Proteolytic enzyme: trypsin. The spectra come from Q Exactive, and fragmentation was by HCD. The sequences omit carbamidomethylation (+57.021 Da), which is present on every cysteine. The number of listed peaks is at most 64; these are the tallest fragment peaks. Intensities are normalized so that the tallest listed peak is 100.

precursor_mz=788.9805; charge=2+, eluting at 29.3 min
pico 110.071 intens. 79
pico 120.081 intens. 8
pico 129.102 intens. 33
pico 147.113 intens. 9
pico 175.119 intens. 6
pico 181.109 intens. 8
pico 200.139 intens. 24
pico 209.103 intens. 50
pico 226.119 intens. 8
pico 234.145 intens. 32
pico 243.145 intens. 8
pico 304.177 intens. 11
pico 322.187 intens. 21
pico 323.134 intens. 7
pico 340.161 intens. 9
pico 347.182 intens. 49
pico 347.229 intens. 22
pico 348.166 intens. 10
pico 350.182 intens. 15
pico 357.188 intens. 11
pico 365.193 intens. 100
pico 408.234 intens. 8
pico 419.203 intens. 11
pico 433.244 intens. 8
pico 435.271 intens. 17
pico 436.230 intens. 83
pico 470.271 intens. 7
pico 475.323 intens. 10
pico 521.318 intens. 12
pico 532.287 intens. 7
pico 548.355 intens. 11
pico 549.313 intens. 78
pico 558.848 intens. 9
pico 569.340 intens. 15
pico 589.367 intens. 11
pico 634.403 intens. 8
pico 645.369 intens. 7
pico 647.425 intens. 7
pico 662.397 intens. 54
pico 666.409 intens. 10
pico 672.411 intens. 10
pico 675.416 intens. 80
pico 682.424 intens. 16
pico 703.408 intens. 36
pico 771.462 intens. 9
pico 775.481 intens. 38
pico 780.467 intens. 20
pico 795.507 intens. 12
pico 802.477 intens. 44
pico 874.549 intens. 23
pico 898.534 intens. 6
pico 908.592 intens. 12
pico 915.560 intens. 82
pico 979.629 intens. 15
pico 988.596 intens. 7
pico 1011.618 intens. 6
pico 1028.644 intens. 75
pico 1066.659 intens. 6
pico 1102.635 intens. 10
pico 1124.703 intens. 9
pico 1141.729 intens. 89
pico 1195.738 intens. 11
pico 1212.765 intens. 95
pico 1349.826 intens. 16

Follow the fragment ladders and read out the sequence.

The neutral mass is 1575.946 Da for the 2+ precursor at m/z 788.9805.

y ladder from the C-terminus, baseline water + proton = 19.018:
y1 147.113: +128.095 = K
y2 234.145: +87.032 = S
y3 347.229: +113.084 = L/I
y4 475.323: +128.094 = K
y5 589.367: +114.044 = N
y6 703.408: +114.041 = N
y7 802.477: +99.069 = V
y8 915.560: +113.083 = L/I
y9 1028.644: +113.084 = L/I
y10 1141.729: +113.085 = L/I
y11 1212.765: +71.036 = A
y12 1349.826: +137.061 = H
How far from the last y ion to MH+? 227.13 = a mass that would fit A + R, or L/I + N, or Q + V

The b series goes from the N-terminus, and its starting value is a proton (1.007):
b(n) 365.193: +364.186 = an open gap
b(n) 436.230: +71.037 = A
b(n) 549.313: +113.083 = L/I
b(n) 662.397: +113.084 = L/I
b(n) 775.481: +113.084 = L/I
b(n) 874.549: +99.068 = V
b(n) 988.596: +114.047 = N
b(n) 1102.635: +114.039 = N

Together the steps give [gap 227.13]HALLLVNNKLSK, with each open stretch written as its mass. L is written for L/I.

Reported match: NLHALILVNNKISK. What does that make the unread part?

- NL: calculated 227.127, observed 227.13
Its calculated mass is 1575.946 Da, and the precursor gives 1575.946.

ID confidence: 0.99
Annotation:
147.113 y1+
234.145 y2+
347.229 y3+
475.323 y4+
589.367 y5+
703.408 y6+
802.477 y7+
915.560 y8+
1028.644 y9+
1141.729 y10+
1212.765 y11+
1349.826 y12+
675.416 y12++
365.193 b3+
436.230 b4+
549.313 b5+
662.397 b6+
775.481 b7+
874.549 b8+
988.596 b9+
1102.635 b10+
672.411 b12++
129.102 y1-H2O+
898.534 y8-NH3+
1011.618 y9-NH3+
1124.703 y10-NH3+
1195.738 y11-NH3+
666.409 y12-H2O++
347.182 b3-H2O+
348.166 b3-NH3+
419.203 b4-NH3+
532.287 b5-NH3+
645.369 b6-NH3+
200.139 a2+
408.234 a4+
521.318 a5+
634.403 a6+
780.467 precursor-NH3++
181.109 int HA-CO
209.103 int HA
243.145 int NK
322.187 int LHA
357.188 int NNK
435.271 int LHAL
470.271 int NNKI
110.071 imm H